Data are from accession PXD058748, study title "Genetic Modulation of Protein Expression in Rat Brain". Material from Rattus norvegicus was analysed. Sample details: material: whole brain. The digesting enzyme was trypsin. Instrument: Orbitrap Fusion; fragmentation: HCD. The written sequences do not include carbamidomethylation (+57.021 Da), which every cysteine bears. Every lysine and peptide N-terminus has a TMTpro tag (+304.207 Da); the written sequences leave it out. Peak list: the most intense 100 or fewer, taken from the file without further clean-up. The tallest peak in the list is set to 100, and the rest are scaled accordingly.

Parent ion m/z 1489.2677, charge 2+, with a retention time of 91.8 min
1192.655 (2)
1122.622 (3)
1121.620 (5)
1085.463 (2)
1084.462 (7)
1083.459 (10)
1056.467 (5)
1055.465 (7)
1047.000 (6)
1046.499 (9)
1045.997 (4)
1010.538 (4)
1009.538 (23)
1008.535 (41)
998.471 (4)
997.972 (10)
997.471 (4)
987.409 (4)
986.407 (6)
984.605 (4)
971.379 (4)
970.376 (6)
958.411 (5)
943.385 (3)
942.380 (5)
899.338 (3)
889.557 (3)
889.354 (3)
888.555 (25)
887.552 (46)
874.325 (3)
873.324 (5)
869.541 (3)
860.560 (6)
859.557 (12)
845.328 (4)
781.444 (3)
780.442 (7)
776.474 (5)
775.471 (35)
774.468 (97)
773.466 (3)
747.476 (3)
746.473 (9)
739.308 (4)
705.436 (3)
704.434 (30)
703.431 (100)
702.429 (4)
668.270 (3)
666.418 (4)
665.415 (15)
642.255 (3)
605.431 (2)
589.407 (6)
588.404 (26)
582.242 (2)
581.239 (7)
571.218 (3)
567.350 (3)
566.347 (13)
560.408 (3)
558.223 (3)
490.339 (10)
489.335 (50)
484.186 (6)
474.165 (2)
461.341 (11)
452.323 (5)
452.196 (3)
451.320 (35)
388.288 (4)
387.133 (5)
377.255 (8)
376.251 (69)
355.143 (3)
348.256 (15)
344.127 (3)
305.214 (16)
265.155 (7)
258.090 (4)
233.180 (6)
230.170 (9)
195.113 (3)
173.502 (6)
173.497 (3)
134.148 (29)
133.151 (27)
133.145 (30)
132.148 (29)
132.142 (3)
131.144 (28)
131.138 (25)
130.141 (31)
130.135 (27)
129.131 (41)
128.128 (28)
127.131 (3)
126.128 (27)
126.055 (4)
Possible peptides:
  AIVDALPPPCESACALPMDVDK (very high)
Mods: only the fixed ones | Chemical formula: C117[13C]14H215N27[15N]4O40S3 | Calculated monoisotopic mass: 2976.5256 Da | Precursor error: -1.6 ppm | Intensity explained: 89% | Source protein: inorganic diphosphatase (Ppa1, Q499R7) | Precursor neutral mass: 2976.521 Da
Marked peaks: 451.32 is y1, 566.35 is y2, 665.42 is y3, 780.44 is y4, 1008.54 is y6, 1121.62 is y7, 1192.66 is y8, 997.47 is y15^2+, 1046.00 is y16^2+, 376.25 is b1, 489.34 is b2, 588.40 is b3, 703.43 is b4, 774.47 is b5, 887.55 is b6, 984.61 is b7, 869.54 is b6-H2O, 348.26 is a1, 461.34 is a2, 560.41 is a3, 746.47 is a5, 859.56 is a6, 195.11 is internal PP, 258.09 is internal PC, 344.13 is internal PMD, 355.14 is internal PPC, 387.13 is internal PCE, 452.20 is internal PPPC, 474.17 is internal PCES, 484.19 is internal PPCE, 558.22 is internal PMDVD, 571.22 is internal PPCES, 581.24 is internal PPPCE, 642.26 is internal PPCESA, 668.27 is internal PPPCES, 305.21 is intact tag, 126.13 is tag reporter, 127.13 is tag reporter, 128.13 is tag reporter, 129.13 is tag reporter, 130.14 is tag reporter, 130.14 is tag reporter, 131.14 is tag reporter, 131.14 is tag reporter, 132.14 is tag reporter, 132.15 is tag reporter, 133.15 is tag reporter, 133.15 is tag reporter, 134.15 is tag reporter, 377.26 is b1 isotope, 452.32 is y1 isotope, 490.34 is b2 isotope, 567.35 is y2 isotope, 582.24 is internal PPPCE isotope, 589.41 is b3 isotope, 666.42 is y3 isotope, 704.43 is b4 isotope, 705.44 is b4 2nd isotope, 747.48 is a5 isotope, 775.47 is b5 isotope, 776.47 is b5 2nd isotope, 781.44 is y4 isotope, 860.56 is a6 isotope, 888.56 is b6 isotope, 889.56 is b6 2nd isotope, 1009.54 is y6 isotope, 1010.54 is y6 2nd isotope, 1046.50 is y16^2+ isotope, 1047.00 is y16^2+ 2nd isotope, 1122.62 is y7 isotope